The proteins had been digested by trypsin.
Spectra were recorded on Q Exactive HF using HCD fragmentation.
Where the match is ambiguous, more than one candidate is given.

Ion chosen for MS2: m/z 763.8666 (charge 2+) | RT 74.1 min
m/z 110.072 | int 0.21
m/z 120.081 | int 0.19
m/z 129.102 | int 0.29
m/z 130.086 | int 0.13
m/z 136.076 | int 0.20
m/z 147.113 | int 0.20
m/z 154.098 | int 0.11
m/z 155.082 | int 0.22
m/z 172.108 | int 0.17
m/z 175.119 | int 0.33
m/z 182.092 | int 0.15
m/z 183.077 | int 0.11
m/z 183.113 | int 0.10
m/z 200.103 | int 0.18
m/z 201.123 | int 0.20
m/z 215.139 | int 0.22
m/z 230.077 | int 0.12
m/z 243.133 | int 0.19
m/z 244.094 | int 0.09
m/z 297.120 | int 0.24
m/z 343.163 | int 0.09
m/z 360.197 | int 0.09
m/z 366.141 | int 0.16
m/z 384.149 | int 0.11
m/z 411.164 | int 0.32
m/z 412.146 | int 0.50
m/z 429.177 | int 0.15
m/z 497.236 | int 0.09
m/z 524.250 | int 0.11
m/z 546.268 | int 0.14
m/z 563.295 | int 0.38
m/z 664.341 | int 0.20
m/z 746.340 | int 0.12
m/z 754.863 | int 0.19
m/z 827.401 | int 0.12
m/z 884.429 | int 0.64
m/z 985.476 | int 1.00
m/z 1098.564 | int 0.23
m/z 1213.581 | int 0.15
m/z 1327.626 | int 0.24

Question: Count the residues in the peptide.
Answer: The peptide has 14 residues.

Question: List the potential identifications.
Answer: {"QANDITGYTPYGAR": "99%"}

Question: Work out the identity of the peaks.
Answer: 136.076 (immonium Y), 172.108 (a2), 175.119 (y1), 182.092 (b2-H2O), 183.077 (b2-NH3), 200.103 (b2), 215.139 (int. IT), 230.077 (int. ND), 297.120 (b3-NH3), 343.163 (int. NDI), 411.164 (b4-H2O), 412.146 (b4-NH3), 429.177 (b4), 524.250 (b5-H2O), 546.268 (y5-NH3), 563.295 (y5), 664.341 (y6), 754.863 (precursor-H2O++), 827.401 (y7), 884.429 (y8), 985.476 (y9), 1098.564 (y10), 1213.581 (y11), 1327.626 (y12)

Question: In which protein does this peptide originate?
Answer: SSD domain-containing protein (ptr-23, G5EE13, Caenorhabditis elegans), residues 74 to 87.

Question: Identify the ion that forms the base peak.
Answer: The identity of the m/z 985.476 peak is y9: the last 9 residues (TGYTPYGAR), charge 1+.

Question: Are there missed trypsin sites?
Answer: There are none.

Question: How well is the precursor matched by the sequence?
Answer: The calculated m/z comes out at 763.8653, for an error of +1.7 ppm.